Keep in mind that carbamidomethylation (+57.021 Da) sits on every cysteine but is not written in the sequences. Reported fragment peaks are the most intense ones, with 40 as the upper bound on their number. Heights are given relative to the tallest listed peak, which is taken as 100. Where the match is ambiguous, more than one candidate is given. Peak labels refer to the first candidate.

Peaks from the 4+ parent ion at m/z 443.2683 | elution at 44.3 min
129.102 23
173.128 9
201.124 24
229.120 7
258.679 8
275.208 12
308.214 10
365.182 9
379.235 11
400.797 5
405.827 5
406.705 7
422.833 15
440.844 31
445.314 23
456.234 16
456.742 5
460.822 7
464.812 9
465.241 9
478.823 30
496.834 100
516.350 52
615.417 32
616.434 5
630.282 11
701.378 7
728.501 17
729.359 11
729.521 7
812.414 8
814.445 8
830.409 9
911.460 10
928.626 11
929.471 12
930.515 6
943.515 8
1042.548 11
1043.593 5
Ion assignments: 275.208 [y2 +KK], 445.314 [y4 +GL], 516.350 [y5 +A], 258.679 [y5(2+)], 615.417 [y6 +V], 308.214 [y6(2+)], 728.501 [y7 +L], 928.626 [y9 +SL], 464.812 [y9(2+)], 229.120 [b2 +VE], 729.359 [b6], 365.182 [b6(2+)], 929.471 [b8 +IS], 465.241 [b8(2+)], 1042.548 [b9 +L], 129.102 [y1-H2O], 911.460 [b8-H2O], 456.234 [b8-H2O(2+)], 201.124 [a2]
Proposed peptides:
* VEERNTISLLVAGLKK	almost certain, 99%
Molecular formula: C78H140N22O24 | Monoisotopic mass: 1769.0411 Da | Precursor mass error: +1.7 ppm | Explained intensity: 51% | Bond coverage: 9 of 15 | Protein match: Cytoplasmic dynein 1 heavy chain 1 (DYNC1H1, Q14204) | Species: Homo sapiens | Measured neutral mass: 1769.044 Da | Order taken from the database: V1-E2, E3-T6, G13-L14

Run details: The biological material was derived from Homo sapiens. The enzyme used for digestion was trypsin. Fragmentation by HCD.